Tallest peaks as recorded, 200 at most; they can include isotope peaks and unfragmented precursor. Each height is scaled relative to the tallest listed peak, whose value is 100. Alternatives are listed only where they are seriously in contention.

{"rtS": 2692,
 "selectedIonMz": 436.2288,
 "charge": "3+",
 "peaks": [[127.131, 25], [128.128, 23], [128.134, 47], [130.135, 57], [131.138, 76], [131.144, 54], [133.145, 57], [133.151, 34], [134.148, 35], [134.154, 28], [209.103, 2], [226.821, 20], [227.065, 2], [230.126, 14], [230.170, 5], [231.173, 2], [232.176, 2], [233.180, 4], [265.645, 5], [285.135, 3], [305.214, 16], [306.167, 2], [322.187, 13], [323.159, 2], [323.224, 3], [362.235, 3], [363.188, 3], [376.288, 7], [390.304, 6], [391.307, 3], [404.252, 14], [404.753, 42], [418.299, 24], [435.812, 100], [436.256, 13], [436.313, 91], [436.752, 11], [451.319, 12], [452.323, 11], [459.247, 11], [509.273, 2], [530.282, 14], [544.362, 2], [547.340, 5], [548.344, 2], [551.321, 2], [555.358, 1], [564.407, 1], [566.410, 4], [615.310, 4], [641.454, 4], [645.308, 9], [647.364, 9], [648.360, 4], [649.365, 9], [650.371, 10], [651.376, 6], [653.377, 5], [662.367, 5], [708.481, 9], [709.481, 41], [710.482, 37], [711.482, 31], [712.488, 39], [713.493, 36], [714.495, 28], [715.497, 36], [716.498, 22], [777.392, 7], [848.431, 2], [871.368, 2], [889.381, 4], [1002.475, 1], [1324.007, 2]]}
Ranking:
- (+304.21)-IEDN(+0.98)AHFR [very high, 99%]
Chemical formula: C51[13C]7H88N14[15N]2O18; Calculated mass: 1305.6638 Da; Intensity explained: 45%; Bond coverage: 6 of 7; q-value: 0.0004; Observed mass: 1305.665 Da
Fragment annotation:
- reporter ion, 127.13
- reporter ion, 128.13
- reporter ion, 128.13
- reporter ion, 130.14
- reporter ion, 131.14
- reporter ion, 131.14
- reporter ion, 133.15
- reporter ion, 133.15
- reporter ion, 134.15
- reporter ion, 134.15
- y3++, 230.13
- y4++, 265.65
- intact tag, 305.21
- y2+, 322.19
- y5++, 323.16
- a1+, 390.30
- a1+ isotope, 391.31
- b1+, 418.30
- y3+, 459.25
- y4+, 530.28
- b2+, 547.34
- b2+ isotope, 548.34
- y5+, 645.31
- b3+, 662.37
- b4+, 777.39
- b5+, 848.43
- y7-H2O+, 871.37
- y7+, 889.38

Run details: Digestion was done with trypsin. Acquisition was done on Orbitrap Fusion Lumos.